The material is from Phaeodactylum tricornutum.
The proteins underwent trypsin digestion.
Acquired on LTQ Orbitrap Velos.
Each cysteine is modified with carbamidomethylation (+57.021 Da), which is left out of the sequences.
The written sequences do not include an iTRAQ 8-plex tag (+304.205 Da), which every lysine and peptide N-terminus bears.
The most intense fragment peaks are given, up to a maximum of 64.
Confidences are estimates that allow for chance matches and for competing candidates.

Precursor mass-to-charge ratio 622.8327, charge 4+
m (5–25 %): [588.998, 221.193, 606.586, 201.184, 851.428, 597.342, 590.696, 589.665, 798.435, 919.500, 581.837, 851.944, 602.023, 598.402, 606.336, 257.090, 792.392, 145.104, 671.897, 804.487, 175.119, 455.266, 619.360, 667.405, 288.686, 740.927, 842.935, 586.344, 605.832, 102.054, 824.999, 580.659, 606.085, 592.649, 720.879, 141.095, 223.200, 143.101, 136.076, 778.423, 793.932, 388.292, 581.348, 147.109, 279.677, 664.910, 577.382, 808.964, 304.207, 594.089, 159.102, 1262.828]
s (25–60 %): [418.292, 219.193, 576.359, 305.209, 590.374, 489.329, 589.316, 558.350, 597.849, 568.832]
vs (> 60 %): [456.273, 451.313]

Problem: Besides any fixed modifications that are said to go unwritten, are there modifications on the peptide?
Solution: Yes. Modification(s): phosphorylation on S11.

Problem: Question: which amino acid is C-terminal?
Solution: Lysine (K).

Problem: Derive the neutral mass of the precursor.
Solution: 2487.302 Da; that is (m/z − 1.00728) times 4.

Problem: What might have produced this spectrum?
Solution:
  IASLDDEKDQS[Phospho]FK (0.99)

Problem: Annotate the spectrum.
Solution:
immonium E	102.054
tag ion	305.209
b1+	418.292
y1+	451.313
b2+	489.329
b3-H2O+	558.350
b3+	576.359
y2-NH3+	581.348
y3-H3PO4+	667.405
y6-H3PO4++	671.897
y6++	720.879
b8++	740.927
int DDEK	792.392
y8-H3PO4++	793.932
b9++	798.435
b5+	804.487
y8++	842.935
y9-H3PO4++	851.428
b6+	919.500

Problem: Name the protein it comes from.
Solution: Uncharacterized protein (PTTT1_LOCUS19784, A0A8J9S5S3), residues 45 to 57.

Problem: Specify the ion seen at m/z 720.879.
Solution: mz=720.879; ion=y6++; description=the last 6 residues (KDQSFK), charge 2+

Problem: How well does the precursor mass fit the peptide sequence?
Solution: -0.4 ppm, based on a calculated m/z of 622.8329.